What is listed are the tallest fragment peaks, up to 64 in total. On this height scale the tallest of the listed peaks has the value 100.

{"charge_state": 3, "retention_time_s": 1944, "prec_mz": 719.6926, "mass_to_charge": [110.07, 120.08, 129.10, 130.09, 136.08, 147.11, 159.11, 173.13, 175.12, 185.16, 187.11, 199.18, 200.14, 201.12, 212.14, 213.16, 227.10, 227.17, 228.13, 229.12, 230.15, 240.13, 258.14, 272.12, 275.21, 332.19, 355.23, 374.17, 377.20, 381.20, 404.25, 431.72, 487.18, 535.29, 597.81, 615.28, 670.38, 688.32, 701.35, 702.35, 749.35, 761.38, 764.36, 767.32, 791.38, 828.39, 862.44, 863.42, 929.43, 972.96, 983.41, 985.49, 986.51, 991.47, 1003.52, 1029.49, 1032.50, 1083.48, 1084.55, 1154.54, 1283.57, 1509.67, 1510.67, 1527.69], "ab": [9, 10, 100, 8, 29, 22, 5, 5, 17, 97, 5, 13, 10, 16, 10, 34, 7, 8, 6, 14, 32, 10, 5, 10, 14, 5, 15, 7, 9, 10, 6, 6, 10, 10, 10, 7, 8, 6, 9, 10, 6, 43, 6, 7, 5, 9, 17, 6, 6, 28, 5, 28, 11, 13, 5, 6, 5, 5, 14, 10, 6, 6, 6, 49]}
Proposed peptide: VLSTTKPFEYETPEMEKK, near certain, 99%
Mods: none; Formula: C97H153N21O32S; Monoisotopic mass: 2156.0711 Da; Explained intensity: 71%; Backbone bonds with an ion: 12 of 17; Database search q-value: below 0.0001; From protein: Gamma-interferon-inducible protein 16 (IFI16, Q16666); Species: Homo sapiens; Order taken from the database: V1-L2, S3-T5, P7-F8, P13-E14
Identified fragments: 129.10 y1-18; 185.16 a2; 1527.69 y12; 761.38 y6; 213.16 b2; 230.15 int. TK; 136.08 immonium Y; 972.96 y16^2; 147.11 y1; 862.44 y7; 201.12 int. LS; 275.21 y2; 991.47 y8; 986.51 b9-17; 381.20 y6^2; 120.08 immonium F; 535.29 y4; 240.13 int. EK-18; 212.14 int. TK-18; 1154.54 y9; 828.39 y13^2; 130.09 y1-17; 767.32 int. PFEYET; 615.28 int. PEMEK; 227.10 int. PE; 374.17 int. PFE; 1510.67 y12-17; 1509.67 y12-18; 404.25 y3; 764.36 y12^2; 1283.57 y10; 431.72 y7^2; 258.14 int. EK; 173.13 int. LS-28

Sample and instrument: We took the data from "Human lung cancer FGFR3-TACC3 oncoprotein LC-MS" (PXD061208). Sampled organism(s): Homo sapiens. Sample conditions: strain: A549; material: cell lysate immunoprecipitate; extract: anti-FLAG immunoprecipitation. For digestion, trypsin was used. Mass spectrometer Orbitrap Exploris 480, fragmentation HCD.